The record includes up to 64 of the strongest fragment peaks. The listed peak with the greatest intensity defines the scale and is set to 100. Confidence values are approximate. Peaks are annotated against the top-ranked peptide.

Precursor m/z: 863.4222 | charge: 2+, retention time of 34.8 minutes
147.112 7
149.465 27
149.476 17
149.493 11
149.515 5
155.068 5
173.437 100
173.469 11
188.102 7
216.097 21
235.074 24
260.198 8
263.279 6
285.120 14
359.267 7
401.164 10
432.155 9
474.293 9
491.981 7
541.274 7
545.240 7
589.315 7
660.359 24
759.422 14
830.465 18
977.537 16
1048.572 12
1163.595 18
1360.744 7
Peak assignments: 235.074 int(SM[Oxidation]), 660.359 y6+, 216.097 b2+, 830.465 y8+, 1163.595 y11+, 977.537 y9+, 759.422 y7+, 285.120 b3-H2O+, 1048.572 y10+, 474.293 y4+, 432.155 b4-H2O+, 260.198 y2+, 359.267 y3+, 147.112 y1+, 545.240 b5-H2O+, 589.315 y5+, 188.102 a2+
Plausible peptides:
#1 NTSM[Oxidation]LDAFAVADDVLK (confidence 0.99)
Elemental formula: C74H120N18O27S; Theoretical neutral mass: 1724.8291 Da; Precursor error: +0.4 ppm; Bond coverage: 12 of 15; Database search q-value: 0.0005; Protein's organism: Clostridioides difficile; Neutral mass: 1724.830 Da; Order not shown by the fragments: N1-T2, S3-L5

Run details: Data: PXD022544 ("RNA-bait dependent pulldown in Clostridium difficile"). The sample was obtained from Clostridioides difficile 630. Bait RNAs coupled to adaptor-biotin streptavidin Dynabeads M-270; lysate applied, washed, eluted with LDS sample buffer; LC-MS/MS on Orbitrap Fusion. Experimental condition: strain: 630; material: cell lysate; extract: RNA-bait pull-down eluate (streptavidin beads). Cleaved with trypsin. Acquired on Orbitrap Fusion with HCD.